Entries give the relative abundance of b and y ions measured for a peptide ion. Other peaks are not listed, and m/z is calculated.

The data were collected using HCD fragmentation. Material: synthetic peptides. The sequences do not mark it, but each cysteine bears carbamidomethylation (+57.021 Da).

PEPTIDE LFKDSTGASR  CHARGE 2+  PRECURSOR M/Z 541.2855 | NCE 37
<pre>
[693.3162, 999] <y7>
[578.2892, 599] <y6>
[821.4112, 410] <y8>
[411.2092, 290] <y8^2>
[175.1190, 240] <y1>
[484.7434, 120] <y9^2>
[491.2572, 120] <y5>
[390.2096, 100] <y4>
[968.4796, 80] <y9>
[261.1598, 40] <b2>
[504.2816, 30] <b4>
[333.1881, 20] <y3>
</pre>

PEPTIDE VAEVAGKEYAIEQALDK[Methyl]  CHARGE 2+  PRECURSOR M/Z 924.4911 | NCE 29
<pre>
[1193.6049, 999] <y10>
[1378.7213, 939] <y12>
[1449.7584, 699] <y13>
[300.1554, 659] <b3>
[774.9171, 649] <y14^2>
[1064.5623, 609] <y9>
[725.3828, 450] <y13^2>
[839.4384, 430] <y15^2>
[901.4989, 400] <y8>
[830.4618, 320] <y7>
[717.3777, 290] <y6>
[784.4199, 290] <b8>
[399.2238, 250] <b4>
[470.2609, 250] <b5>
[1321.6998, 240] <y11>
[874.9569, 230] <y16^2>
[689.8643, 220] <y12^2>
[171.1128, 210] <b2>
[161.1284, 190] <y1>
[588.3351, 180] <y5>
[655.3774, 150] <b7>
[661.3535, 150] <y11^2>
[947.4833, 150] <b9>
[527.2824, 120] <b6>
[1131.6045, 120] <b11>
[1548.8268, 120] <y14>
[1687.8538, 120] <b16>
[276.1554, 100] <y2>
[1260.6471, 100] <b12>
[389.2395, 90] <y3>
[460.2766, 50] <y4>
[1018.5204, 50] <b10>
[1572.8268, 40] <b15>
</pre>

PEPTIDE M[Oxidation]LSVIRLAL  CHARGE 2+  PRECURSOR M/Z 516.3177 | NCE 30
<pre>
[771.5087, 999] <y7>
[261.1267, 360] <b2>
[585.4083, 240] <y5>
[684.4767, 220] <y6>
[884.5928, 110] <y8>
[415.2519, 100] <b7^2>
[472.3242, 100] <y4>
[348.1588, 80] <b3>
[358.7098, 70] <b6^2>
[450.7704, 70] <b8^2>
[132.1019, 50] <y1>
[203.1390, 40] <y2>
[829.4964, 40] <b7>
[900.5335, 40] <b8>
[447.2272, 20] <b4>
[716.4124, 20] <b6>
</pre>

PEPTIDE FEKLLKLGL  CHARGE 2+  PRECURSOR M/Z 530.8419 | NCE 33
<pre>
[784.5655, 999] <y7>
[656.4705, 759] <y6>
[543.3865, 410] <y5>
[392.7864, 340] <y7^2>
[277.1183, 280] <b2>
[430.3024, 280] <y4>
[913.6081, 280] <y8>
[518.2973, 160] <b4>
[405.2133, 70] <b3>
[457.3077, 70] <y8^2>
[631.3813, 60] <b5>
[189.1234, 10] <y2>
</pre>

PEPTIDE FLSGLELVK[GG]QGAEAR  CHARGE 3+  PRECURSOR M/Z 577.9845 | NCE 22
<pre>
[736.3968, 999] <y13^2>
[261.1598, 200] <b2>
[503.2572, 120] <y5>
[437.2305, 90] <y7^2>
[631.3158, 90] <y6>
[692.8808, 80] <y12^2>
[792.9388, 70] <y14^2>
[607.8280, 60] <y10^2>
[873.4537, 60] <y7>
[348.1918, 30] <b3>
[486.7647, 30] <y8^2>
[543.3067, 30] <y9^2>
[859.4924, 30] <b8>
[246.1561, 20] <y2>
[375.1987, 20] <y3>
[446.2358, 20] <y4>
[664.3701, 20] <y11^2>
[679.3774, 20] <b12^2>
[760.4240, 20] <b7>
[972.5221, 20] <y8>
[175.1190, 10] <y1>
[405.2133, 10] <b4>
[518.2973, 10] <b5>
[615.3481, 10] <b10^2>
[647.3399, 10] <b6>
[1085.6062, 10] <y9>
</pre>

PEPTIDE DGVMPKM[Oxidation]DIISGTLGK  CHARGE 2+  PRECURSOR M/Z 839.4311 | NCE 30
<pre>
[638.3525, 999] <y12^2>
[272.1241, 837] <b3>
[703.8727, 351] <y13^2>
[1275.6978, 351] <y12>
[204.1343, 324] <y2>
[781.9177, 243] <y15^2>
[562.3195, 216] <y6>
[1050.5499, 162] <y10>
[147.1128, 135] <y1>
[317.2183, 135] <y3>
[403.1646, 108] <b4>
[475.2875, 108] <y5>
[589.8261, 108] <y11^2>
[675.4036, 108] <y7>
[788.4876, 81] <y8>
[903.5146, 81] <y9>
[1003.4587, 81] <b9>
[418.2660, 54] <y4>
[602.2910, 54] <b11^2>
[890.3746, 54] <b8>
[1116.5427, 54] <b10>
[1178.6449, 54] <y11>
</pre>

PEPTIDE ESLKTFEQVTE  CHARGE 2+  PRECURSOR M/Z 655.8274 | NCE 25
<pre>
[249.1081, 999] <y2>
[1062.5466, 420] <b9>
[963.4782, 340] <b8>
[582.3008, 290] <b10^2>
[148.0604, 180] <y1>
[482.2427, 170] <b8^2>
[835.4196, 110] <b7>
[531.7769, 100] <b9^2>
[348.1765, 70] <y3>
[605.2777, 60] <y5>
[476.2351, 50] <y4>
[1163.5942, 50] <b10>
[559.3086, 40] <b5>
[706.3770, 40] <b6>
[981.4888, 40] <y8>
[330.1660, 30] <b3>
[217.0819, 20] <b2>
[1094.5729, 20] <y9>
[458.2609, 10] <b4>
[853.3938, 10] <y7>
</pre>

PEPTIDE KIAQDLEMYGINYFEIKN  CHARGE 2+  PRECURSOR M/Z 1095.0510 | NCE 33
<pre>
[261.1557, 999] <y2>
[242.1863, 488] <b2>
[1149.5609, 422] <b10>
[374.2398, 311] <y3>
[770.3792, 311] <b13^2>
[929.4761, 289] <b8>
[798.4356, 266] <b7>
[1092.5394, 244] <b9>
[556.3090, 222] <b5>
[650.3508, 200] <y5>
[927.4570, 178] <y7>
[1097.5626, 178] <y9>
[1262.6449, 178] <b11>
[1376.6879, 178] <b12>
[503.2824, 155] <y4>
[669.3930, 155] <b6>
[1260.6259, 155] <y10>
[313.2234, 133] <b3>
[813.4141, 111] <y6>
[575.2841, 67] <b10^2>
[688.8476, 67] <b12^2>
[1391.6664, 67] <y11>
[133.0608, 44] <y1>
[441.2820, 44] <b4>
[631.8261, 44] <b11^2>
</pre>

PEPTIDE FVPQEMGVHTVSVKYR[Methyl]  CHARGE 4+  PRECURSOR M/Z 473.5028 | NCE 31
<pre>
[548.9557, 999] <y14^3>
[666.3933, 739] <y5>
[502.2878, 529] <y8^2>
[866.5094, 529] <y7>
[765.4617, 480] <y6>
[352.1979, 390] <y2>
[710.3743, 390] <y12^2>
[580.3328, 380] <y10^2>
[774.4036, 370] <y13^2>
[247.1441, 360] <b2>
[480.2929, 350] <y3>
[645.8530, 260] <y11^2>
[189.1346, 240] <y1>
[1003.5684, 220] <y8>
[433.7584, 180] <y7^2>
[335.1943, 160] <y8^3>
[387.2242, 70] <y10^3>
[333.7003, 60] <y5^2>
[240.6501, 40] <y3^2>
[368.2171, 40] <y9^3>
[383.2345, 40] <y6^2>
</pre>

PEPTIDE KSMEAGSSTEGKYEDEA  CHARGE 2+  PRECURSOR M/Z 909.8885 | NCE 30
<pre>
[800.8434, 999] <b15^2>
[743.3300, 629] <b14^2>
[865.3647, 470] <b16^2>
[1008.4302, 320] <b10>
[811.3469, 310] <y7>
[547.2545, 280] <b5>
[678.8087, 280] <b13^2>
[1193.5466, 280] <b12>
[476.2173, 230] <b4>
[626.2304, 200] <y5>
[691.3079, 180] <b7>
[1065.4517, 180] <b11>
[1272.5226, 180] <y12>
[778.3400, 160] <b8>
[1343.5597, 130] <y13>
[879.3876, 120] <b9>
[1128.4691, 120] <y10>
[216.1343, 110] <b2>
[604.2759, 110] <b6>
[754.3254, 110] <y6>
[940.3894, 110] <y8>
[1041.4371, 110] <y9>
[334.1245, 100] <y3>
[347.1747, 100] <b3>
[463.1671, 70] <y4>
[1215.5012, 70] <y11>
[597.2770, 50] <b12^2>
[1356.6100, 50] <b13>
[1472.6023, 40] <y14>
[219.0975, 20] <y2>
[440.1975, 20] <b9^2>
[845.8411, 20] <y16^2>
[533.2295, 10] <b11^2>
</pre>